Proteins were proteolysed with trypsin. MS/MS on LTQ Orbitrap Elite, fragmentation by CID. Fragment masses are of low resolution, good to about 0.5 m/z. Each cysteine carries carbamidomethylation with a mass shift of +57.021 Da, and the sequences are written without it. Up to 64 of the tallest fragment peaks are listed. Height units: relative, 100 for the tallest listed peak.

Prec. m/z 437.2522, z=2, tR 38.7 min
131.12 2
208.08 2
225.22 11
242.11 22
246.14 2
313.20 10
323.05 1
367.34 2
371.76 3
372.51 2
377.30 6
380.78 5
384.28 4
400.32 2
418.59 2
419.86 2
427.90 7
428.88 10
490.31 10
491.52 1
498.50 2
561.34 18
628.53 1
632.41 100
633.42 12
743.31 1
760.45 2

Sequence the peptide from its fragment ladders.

The neutral mass is 872.490 Da for the 2+ precursor at m/z 437.2522.

y ladder, starting at 19.018 for water plus a proton, read from the C-terminus:
y2 246.14: +227.12 = maybe A + R, or K/Q + V, or L/I + N; order not shown
y3 377.30: +131.16 = M
y4 490.31: +113.01 = L/I
y5 561.34: +71.03 = A
y6 632.41: +71.07 = A
y7 760.45: +128.04 = K/Q
Mass difference, last y ion to MH+: 113.05 = L/I

b ladder as read from the N-terminus, with a proton (1.007) as the base:
b2 242.11: +241.10 = maybe K/Q + L/I; order not shown
b3 313.20: +71.09 = A
b4 384.28: +71.08 = A

Reading, N- to C-terminus: L(K/Q)AALM<227.12> (unresolved stretches are given as masses). L stands for leucine or isoleucine, which have the same mass.

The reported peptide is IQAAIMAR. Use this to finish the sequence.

- AR: calculated 227.138, observed 227.12
Whole peptide: calculated 872.490 Da, measured 872.490.

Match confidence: very strong, 99%
Peaks accounted for: 225.22 b2-NH3+, 242.11 b2+, 246.14 y2+, 313.20 b3+, 367.34 b4-NH3+, 377.30 y3+, 380.78 y7++, 384.28 b4+, 490.31 y4+, 561.34 y5+, 632.41 y6+, 633.42 y6+ iso1, 760.45 y7+